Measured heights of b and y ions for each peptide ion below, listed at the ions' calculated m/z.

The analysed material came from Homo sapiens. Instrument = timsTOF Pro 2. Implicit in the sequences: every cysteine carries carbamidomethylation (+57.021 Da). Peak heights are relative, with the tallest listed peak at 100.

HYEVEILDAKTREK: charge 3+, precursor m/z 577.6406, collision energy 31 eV
```text
(658.28,100) <b5>
(771.37,99) <b6>
(797.43,88) <y13++>
(533.30,87) <y4>
(301.13,76) <b2>
(847.46,71) <y7>
(732.44,68) <y6>
(424.24,58) <y7++>
(715.90,56) <y12++>
(366.72,52) <y6++>
(535.76,52) <b9++>
(960.55,45) <y8>
(480.78,42) <y8++>
(601.84,42) <y10++>
(442.73,42) <b7++>
(650.33,41) <b11++>
(276.16,40) <y2>
(430.17,39) <b3>
(999.48,39) <b8>
(537.32,37) <y9++>
(651.37,37) <y11++>
(1073.63,34) <y9>
(386.19,34) <b6++>
(1070.52,29) <b9>
(792.90,27) <b13++>
(884.45,27) <b7>
(529.24,26) <b4>
(500.24,26) <b8++>
(432.26,24) <y3>
(661.40,22) <y5>
(1202.67,19) <y10>
(1301.74,9) <y11>
```

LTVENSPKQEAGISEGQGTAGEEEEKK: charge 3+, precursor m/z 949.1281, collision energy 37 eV
```text
(1350.14,100) <b26++>
(727.88,84) <b14++>
(443.25,67) <b4>
(314.21,65) <b3>
(557.29,61) <b5>
(1197.61,44) <b11>
(1478.66,41) <y14>
(1266.59,22) <y24++>
(919.44,19) <y8>
```

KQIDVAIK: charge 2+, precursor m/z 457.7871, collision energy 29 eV
```text
(655.38,100) <b6>
(658.41,70) <y6>
(786.47,51) <y7>
(257.16,45) <b2>
(584.34,44) <b5>
(768.46,44) <b7>
(331.23,38) <y3>
(485.27,35) <b4>
(430.30,33) <y4>
(260.20,33) <y2>
(370.24,26) <b3>
(545.33,3) <y5>
```

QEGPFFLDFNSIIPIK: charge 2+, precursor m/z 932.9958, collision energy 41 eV
```text
(357.25,100) <y3>
(315.13,88) <b3>
(1081.50,81) <b9>
(706.32,77) <b6>
(559.25,68) <b5>
(819.40,67) <b7>
(1508.74,48) <b13>
(1159.67,39) <y10>
(1453.81,39) <y12>
(470.33,38) <y4>
(934.43,37) <b8>
(1306.74,36) <y11>
(1046.59,33) <y9>
(784.49,29) <y7>
(670.45,27) <y6>
(583.42,26) <y5>
(931.56,21) <y8>
```